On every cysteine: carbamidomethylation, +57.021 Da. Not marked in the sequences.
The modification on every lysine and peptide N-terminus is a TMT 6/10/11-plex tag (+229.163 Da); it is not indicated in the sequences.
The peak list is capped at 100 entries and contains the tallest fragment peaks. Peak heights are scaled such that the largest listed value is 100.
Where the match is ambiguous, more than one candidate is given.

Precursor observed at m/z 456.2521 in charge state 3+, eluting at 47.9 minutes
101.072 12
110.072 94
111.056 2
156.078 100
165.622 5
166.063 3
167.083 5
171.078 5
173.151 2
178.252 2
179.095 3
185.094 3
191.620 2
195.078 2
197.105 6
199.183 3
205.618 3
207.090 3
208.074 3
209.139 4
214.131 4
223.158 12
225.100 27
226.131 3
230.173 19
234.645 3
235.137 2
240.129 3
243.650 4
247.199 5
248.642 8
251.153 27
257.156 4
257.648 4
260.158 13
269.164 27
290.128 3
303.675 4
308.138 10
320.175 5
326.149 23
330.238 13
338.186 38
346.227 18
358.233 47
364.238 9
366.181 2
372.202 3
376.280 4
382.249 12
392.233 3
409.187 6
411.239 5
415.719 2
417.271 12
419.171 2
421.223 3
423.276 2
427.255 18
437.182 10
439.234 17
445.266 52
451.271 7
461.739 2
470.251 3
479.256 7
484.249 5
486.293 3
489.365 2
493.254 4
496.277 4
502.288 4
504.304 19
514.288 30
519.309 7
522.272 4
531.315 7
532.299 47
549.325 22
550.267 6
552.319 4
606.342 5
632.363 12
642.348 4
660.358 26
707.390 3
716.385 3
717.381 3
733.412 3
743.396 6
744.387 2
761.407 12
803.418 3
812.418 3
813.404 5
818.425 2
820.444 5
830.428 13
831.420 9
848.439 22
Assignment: QSSQTSHLIH (0.99)
PTMs: only the fixed ones
Calculated mass: 1365.7204 Da
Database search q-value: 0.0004
Source protein: 5-carboxymethyl-2-hydroxymuconate Delta-isomerase (Dhaf_3056, B8G018)
Precursor neutral mass: 1365.734 Da
Termini: one end was not made by the enzyme
Order taken from the database: none
Labelled peaks: 101.072 imm Q, 110.072 imm H, 156.078 y1, 197.105 int SH-CO, 207.090 int SH-H2O, 225.100 int SH, 230.173 cleaved tag, 251.153 y2-H2O, 260.158 y4++, 269.164 y2, 303.675 y5++, 308.138 int TSH-H2O, 320.175 int SHL-H2O, 326.149 int TSH, 330.238 a1, 338.186 int SHL, 358.233 b1, 364.238 y3-H2O, 382.249 y3, 417.271 a2, 427.255 b2-H2O, 439.234 int TSHL, 445.266 b2, 451.271 int SHLI, 484.249 b7-H2O++, 493.254 b7++, 504.304 a3, 514.288 b3-H2O, 519.309 y4, 532.299 b3, 606.342 y5, 632.363 a4, 642.348 b4-H2O, 660.358 b4, 707.390 y6, 733.412 a5, 743.396 b5-H2O, 744.387 b5-NH3, 761.407 b5, 818.425 y7-NH3, 820.444 a6, 830.428 b6-H2O, 831.420 b6-NH3, 848.439 b6

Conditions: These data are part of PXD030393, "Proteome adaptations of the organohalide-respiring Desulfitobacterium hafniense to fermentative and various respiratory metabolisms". Taxon: Desulfitobacterium hafniense DCB-2. Experimental condition: strain: DCB-2; material: cells; extract: OFF-Gel peptide fraction; fraction: 10. Protein cleavage by trypsin. Spectra were acquired by HCD fragmentation; the instrument was Orbitrap Fusion Lumos.